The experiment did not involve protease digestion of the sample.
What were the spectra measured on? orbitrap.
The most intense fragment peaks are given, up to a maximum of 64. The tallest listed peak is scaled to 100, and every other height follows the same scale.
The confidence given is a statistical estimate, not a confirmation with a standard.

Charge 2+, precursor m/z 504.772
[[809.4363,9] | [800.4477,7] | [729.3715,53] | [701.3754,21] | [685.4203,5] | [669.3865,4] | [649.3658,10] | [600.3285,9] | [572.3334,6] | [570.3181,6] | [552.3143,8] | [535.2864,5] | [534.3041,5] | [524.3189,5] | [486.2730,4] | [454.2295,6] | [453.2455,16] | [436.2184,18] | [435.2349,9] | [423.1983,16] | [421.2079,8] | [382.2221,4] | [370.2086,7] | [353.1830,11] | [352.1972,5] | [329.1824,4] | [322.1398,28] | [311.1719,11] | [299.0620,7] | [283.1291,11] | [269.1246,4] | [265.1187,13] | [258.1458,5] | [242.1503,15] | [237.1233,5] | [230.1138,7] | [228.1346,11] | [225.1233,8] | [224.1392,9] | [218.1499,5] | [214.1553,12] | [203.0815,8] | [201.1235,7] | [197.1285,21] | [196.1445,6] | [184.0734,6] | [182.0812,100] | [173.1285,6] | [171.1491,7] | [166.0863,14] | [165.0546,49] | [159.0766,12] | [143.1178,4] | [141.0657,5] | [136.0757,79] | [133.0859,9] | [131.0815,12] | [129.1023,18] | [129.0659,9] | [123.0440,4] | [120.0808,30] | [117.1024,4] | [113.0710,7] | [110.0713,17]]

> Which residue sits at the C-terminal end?
Y = tyrosine.

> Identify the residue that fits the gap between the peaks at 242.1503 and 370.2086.
Subtraction gives 128.0583, which matches the residue mass of glutamine (Q) (128.0586).

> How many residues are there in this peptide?
9 residues long.

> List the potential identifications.
* QLQTVVGTY (prob. 0.99)

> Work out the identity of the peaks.
131.08	int GT-CO
136.08	imm(Y)
141.07	int GT-H2O
159.08	int GT
173.13	int TV-CO
182.08	y1
201.12	int TV
214.16	a2
224.14	b2-H2O
225.12	b2-NH3
230.11	int QT
242.15	b2
258.15	int VGT
265.12	y2-H2O
283.13	y2
311.17	int QTV-H2O
322.14	y3-H2O
329.18	int QTV
352.20	b3-H2O
353.18	b3-NH3
370.21	b3
421.21	y4-H2O
453.25	b4-H2O
454.23	b4-NH3
552.31	b5-H2O
669.39	b6